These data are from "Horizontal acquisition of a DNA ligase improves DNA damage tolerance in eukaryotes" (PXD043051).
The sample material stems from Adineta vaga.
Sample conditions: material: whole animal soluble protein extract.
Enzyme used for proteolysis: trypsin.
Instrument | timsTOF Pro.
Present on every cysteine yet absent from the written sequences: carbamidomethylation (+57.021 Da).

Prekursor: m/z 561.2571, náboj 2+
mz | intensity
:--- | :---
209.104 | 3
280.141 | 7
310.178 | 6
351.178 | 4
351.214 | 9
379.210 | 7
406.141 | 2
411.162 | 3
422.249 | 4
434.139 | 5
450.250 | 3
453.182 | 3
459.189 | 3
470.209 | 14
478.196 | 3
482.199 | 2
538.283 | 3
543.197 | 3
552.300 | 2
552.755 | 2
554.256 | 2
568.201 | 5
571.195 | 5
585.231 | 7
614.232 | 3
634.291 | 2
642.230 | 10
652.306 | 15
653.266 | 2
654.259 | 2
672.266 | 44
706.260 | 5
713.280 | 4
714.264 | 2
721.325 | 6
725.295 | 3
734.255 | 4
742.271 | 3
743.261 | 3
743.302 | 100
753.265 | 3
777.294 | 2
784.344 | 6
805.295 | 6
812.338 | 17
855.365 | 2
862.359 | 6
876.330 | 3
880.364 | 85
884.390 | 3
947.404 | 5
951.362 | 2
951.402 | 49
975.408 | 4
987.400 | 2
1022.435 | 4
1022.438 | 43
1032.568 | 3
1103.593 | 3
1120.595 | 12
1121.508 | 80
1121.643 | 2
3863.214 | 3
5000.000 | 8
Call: VAAHASDCYK
Confidence: 0.99
Other contenders: none in contention
Modified residues: only the fixed ones | Backbone bonds with an ion: 9 of 9 | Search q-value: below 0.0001
Peak assignments:
209.104  internal-AH
280.141  internal-AAH
310.178  y2
351.178  internal-AAHA
351.214  a4
379.210  b4
411.162  internal-HASD
422.249  a5
450.250  b5
453.182  y3-NH3
470.209  y3
585.231  y4
634.291  b7-H2O
652.306  b7
654.259  y5-H2O
672.266  y5
725.295  y6-H2O
743.302  y6
784.344  a8
812.338  b8
862.359  y7-H2O
880.364  y7
947.404  a9
951.402  y8
975.408  b9
1022.435  y9
1121.508  prec